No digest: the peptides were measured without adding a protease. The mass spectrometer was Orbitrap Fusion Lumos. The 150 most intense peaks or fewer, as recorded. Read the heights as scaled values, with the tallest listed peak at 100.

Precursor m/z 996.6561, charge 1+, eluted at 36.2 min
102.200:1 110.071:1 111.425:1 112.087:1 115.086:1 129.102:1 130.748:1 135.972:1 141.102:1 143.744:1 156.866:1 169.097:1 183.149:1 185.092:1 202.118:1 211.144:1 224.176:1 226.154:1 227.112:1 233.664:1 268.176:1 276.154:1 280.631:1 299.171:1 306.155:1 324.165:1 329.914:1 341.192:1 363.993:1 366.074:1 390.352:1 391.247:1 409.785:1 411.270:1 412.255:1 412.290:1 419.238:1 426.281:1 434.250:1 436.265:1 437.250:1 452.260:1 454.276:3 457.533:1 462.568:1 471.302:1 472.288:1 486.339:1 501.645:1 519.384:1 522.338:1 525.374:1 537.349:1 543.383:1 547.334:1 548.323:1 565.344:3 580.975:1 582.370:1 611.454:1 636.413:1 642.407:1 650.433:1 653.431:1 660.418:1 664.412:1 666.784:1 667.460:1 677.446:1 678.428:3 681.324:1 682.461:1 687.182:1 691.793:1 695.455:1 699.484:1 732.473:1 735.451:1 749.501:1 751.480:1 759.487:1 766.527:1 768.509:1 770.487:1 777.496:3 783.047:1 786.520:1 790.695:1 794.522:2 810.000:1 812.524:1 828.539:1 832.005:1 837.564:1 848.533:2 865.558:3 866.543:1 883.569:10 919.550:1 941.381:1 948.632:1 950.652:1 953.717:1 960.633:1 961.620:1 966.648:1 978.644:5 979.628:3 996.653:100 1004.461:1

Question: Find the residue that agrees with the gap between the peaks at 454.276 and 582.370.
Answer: The separation is 128.094, consistent with lysine (K) at residue mass 128.095.

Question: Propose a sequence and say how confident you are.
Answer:
  LPSRKLVAL - high, 99%

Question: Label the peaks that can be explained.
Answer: 543.38 [y5]; 699.48 [y6]; 786.52 [y7]; 883.57 [y8]; 211.14 [b2]; 454.28 [b4]; 582.37 [b5]; 695.46 [b6]; 794.52 [b7]; 865.56 [b8]; 682.46 [y6-17]; 768.51 [y7-18]; 866.54 [y8-17]; 436.27 [b4-18]; 437.25 [b4-17]; 565.34 [b5-17]; 677.45 [b6-18]; 678.43 [b6-17]; 777.50 [b7-17]; 848.53 [b8-17]; 183.15 [a2]; 426.28 [a4]; 667.46 [a6]; 766.53 [a7]; 837.56 [a8]; 978.64 [precursor-18]; 979.63 [precursor-17]; 996.65 [precursor]; 185.09 [internal PS]; 341.19 [internal PSR]; 412.29 [internal KLVA]; 112.09 [immonium R-17]

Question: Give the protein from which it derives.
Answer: Proteasome assembly chaperone 2 (PSMG2, Q969U7), residues 80 to 88.

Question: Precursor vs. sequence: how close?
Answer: We calculate m/z 996.6564, so the error is -0.3 ppm.

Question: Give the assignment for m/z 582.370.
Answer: m/z 582.370: b5, the first 5 residues (LPSRK), charge 1+.

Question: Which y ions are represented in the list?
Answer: y5, y6, y7 and y8.